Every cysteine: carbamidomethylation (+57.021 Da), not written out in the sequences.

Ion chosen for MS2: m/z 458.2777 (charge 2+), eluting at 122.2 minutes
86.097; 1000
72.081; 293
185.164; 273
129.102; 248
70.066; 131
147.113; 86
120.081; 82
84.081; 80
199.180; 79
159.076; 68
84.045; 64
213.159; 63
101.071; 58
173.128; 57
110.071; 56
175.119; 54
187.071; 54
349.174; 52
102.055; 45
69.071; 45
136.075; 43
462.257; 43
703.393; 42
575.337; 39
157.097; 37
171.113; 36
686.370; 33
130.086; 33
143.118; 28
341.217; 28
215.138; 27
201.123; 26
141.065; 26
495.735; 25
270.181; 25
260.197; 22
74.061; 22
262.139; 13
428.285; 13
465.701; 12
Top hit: IVQLLSDK
Certainty: confident, 99%
Chemical formula: C41H74N10O13
Precursor error: -3.1 ppm
Explained intensity: 73%
Bond coverage: 6 of 7
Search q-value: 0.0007
Source protein: AP-2 complex subunit alpha (TRIADDRAFT_19420, B3RL03)
Location: 191-198
Precursor neutral mass: 914.541 Da
Residues whose order the peaks leave open: I1-V2
Assigned peaks: {"147.113": "y1", "262.139": "y2", "349.174": "y3", "462.257": "y4", "575.337": "y5", "703.393": "y6", "213.159": "b2", "341.217": "b3", "129.102": "y1-18", "130.086": "y1-17", "686.370": "y6-17", "185.164": "a2", "173.128": "internal LS-28", "201.123": "internal LS", "72.081": "Imm-V", "84.045": "Imm-Q-17", "84.081": "Imm-K-17", "86.097": "Imm-L/I", "101.071": "Imm-Q"}

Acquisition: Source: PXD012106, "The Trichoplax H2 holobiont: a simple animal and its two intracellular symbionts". The sample is from Trichoplax sp. H2. Sample conditions: material: whole animals. Proteins were proteolysed with trypsin. Spectra were acquired by HCD fragmentation; the instrument was Q Exactive.